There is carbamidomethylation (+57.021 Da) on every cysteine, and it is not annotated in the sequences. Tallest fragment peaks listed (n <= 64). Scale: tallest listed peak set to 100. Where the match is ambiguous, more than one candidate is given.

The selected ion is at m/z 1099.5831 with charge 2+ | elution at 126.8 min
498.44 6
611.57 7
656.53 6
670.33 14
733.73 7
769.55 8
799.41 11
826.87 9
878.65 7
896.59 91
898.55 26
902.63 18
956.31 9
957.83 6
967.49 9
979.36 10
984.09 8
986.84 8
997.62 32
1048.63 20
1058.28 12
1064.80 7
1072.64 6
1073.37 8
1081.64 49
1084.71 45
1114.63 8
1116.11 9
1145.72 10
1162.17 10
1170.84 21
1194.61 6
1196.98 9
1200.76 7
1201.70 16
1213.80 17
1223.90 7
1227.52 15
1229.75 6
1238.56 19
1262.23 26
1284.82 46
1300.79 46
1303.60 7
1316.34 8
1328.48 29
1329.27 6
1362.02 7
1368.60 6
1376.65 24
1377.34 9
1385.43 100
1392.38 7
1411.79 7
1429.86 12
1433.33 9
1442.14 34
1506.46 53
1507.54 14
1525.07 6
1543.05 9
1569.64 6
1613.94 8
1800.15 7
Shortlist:
* VAWEVALESESTPTSLVLTR[Label:13C(6)15N(4)], probability 99%
Mods: a heavy SILAC label on R20
Formula: C91[13C]6H158N20[15N]4O33
Precursor error: +0.5 ppm
Intensity explained: 34%
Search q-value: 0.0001
Observed mass: 2197.152 Da
Stretches of unproven order: V1-V5, P13-S15, L18-R20
Assignments:
498.44 6 y4
611.57 7 y5
656.53 6 b6
670.33 14 none
733.73 7 none
769.55 8 b7
799.41 11 none
826.87 9 none
878.65 7 y8-H2O
896.59 91 y8
898.55 26 b8
902.63 18 none
956.31 9 none
957.83 6 none
967.49 9 b9-H2O
979.36 10 none
984.09 8 none
986.84 8 none
997.62 32 y9
1048.63 20 none
1058.28 12 none
1064.80 7 none
1072.64 6 none
1073.37 8 none
1081.64 49 none
1084.71 45 y10
1114.63 8 b10
1116.11 9 none
1145.72 10 none
1162.17 10 none
1170.84 21 none
1194.61 6 none
1196.98 9 none
1200.76 7 none
1201.70 16 b11
1213.80 17 y11
1223.90 7 none
1227.52 15 none
1229.75 6 none
1238.56 19 none
1262.23 26 none
1284.82 46 none
1300.79 46 y12
1303.60 7 none
1316.34 8 none
1328.48 29 none
1329.27 6 none
1362.02 7 none
1368.60 6 none
1376.65 24 none
1377.34 9 none
1385.43 100 none
1392.38 7 none
1411.79 7 y13-H2O
1429.86 12 y13
1433.33 9 none
1442.14 34 none
1506.46 53 none
1507.54 14 none
1525.07 6 none
1543.05 9 y14
1569.64 6 none
1613.94 8 y15
1800.15 7 b17

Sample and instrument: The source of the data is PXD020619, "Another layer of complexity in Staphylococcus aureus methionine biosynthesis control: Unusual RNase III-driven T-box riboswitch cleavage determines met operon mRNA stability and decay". Taxonomy: Staphylococcus aureus subsp. aureus str. Newman. Protein cleavage by trypsin. Acquired with CID fragmentation. Fragment masses are of low resolution, good to about 0.5 m/z.